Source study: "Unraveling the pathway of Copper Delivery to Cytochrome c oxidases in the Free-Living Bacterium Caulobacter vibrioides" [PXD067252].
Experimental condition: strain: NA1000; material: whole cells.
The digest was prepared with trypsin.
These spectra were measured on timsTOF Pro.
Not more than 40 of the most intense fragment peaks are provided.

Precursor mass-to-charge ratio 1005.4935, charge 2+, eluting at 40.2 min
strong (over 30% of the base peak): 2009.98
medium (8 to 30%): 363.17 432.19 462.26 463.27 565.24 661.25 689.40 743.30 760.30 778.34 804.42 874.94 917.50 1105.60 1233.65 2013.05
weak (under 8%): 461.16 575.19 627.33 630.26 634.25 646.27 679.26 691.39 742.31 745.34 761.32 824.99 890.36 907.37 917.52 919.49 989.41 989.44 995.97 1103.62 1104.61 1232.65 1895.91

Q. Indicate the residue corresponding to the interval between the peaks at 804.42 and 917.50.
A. The residue mass of leucine or isoleucine (L/I) is 113.08, which matches the gap of 113.08.

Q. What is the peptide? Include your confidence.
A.
1. NFTSDNVEVSLDNISSIR 99%

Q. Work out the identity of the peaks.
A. precursor = 2009.98 | y4 = 462.26 | y7 = 804.42 | y16++ = 874.94 | b7 = 778.34 | y6 = 689.40 | b4-H2O = 432.19 | b3 = 363.17 | b6-H2O = 661.25 | y11 13C = 1233.65 | y8 = 917.50 | b8 = 907.37 | y17 = 1895.91 | y11 = 1232.65 | b9-NH3 = 989.41 | b7-NH3 = 761.32 | b8-NH3 = 890.36 | b6 = 679.26 | y10 = 1103.62

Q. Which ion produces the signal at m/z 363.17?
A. Peak at m/z 363.17, assigned b3: the first 3 residues (NFT), charge 1+.

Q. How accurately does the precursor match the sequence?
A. Referenced to the computed m/z of 1005.4924, the error is +1.1 ppm.

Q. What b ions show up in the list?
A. b3, b6, b7 and b8.